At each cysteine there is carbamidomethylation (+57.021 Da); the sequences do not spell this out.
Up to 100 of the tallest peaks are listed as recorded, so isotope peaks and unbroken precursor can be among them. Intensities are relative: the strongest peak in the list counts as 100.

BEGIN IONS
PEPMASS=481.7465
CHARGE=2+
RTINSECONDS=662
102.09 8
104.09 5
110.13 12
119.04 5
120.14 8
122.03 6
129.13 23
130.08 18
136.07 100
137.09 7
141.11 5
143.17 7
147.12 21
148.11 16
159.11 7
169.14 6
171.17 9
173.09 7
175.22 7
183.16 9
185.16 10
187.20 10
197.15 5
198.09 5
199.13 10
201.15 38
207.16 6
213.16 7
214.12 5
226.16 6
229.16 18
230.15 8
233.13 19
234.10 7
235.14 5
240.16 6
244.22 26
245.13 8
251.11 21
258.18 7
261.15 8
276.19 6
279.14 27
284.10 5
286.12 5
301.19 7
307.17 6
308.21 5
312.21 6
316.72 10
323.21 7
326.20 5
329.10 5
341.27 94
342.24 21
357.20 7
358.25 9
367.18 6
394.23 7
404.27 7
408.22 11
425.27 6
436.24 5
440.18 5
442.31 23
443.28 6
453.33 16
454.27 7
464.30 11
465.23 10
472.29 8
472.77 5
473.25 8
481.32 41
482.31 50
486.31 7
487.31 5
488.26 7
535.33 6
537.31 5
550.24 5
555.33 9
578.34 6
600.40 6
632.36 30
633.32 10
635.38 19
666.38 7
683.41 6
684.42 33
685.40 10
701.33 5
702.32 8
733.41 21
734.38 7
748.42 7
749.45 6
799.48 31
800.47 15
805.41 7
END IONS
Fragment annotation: 129.13 is y1-H2O; 147.12 is y1; 226.16 is y2-H2O; 244.22 is y2; 251.11 is a2; 261.15 is b2-H2O; 279.14 is b2; 323.21 is y3-H2O; 341.27 is y3; 408.22 is b3; 425.27 is y4-NH3; 442.31 is y4; 443.28 is y4 iso1; 555.33 is y5; 666.38 is y6-H2O; 684.42 is y6; 685.40 is y6 iso1; 701.33 is b6-H2O; 799.48 is y7; 800.47 is y7 iso1
Suggested sequence: YDELTPPK
Certainty: 99%
Modified residues: none
Matched intensity: 31%
Taxon: Nitrosopumilus maritimus

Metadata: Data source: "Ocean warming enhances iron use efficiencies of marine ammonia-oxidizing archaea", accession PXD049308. Sample source (organism): Nitrosopumilus maritimus SCM1. The sample: strain: SCM1; material: whole cells; medium: trace metal clean medium with 1 mM ammonia. Enzyme: trypsin. The instrument was Orbitrap Fusion. Low-resolution MS/MS; allow 0.5 m/z on fragment masses.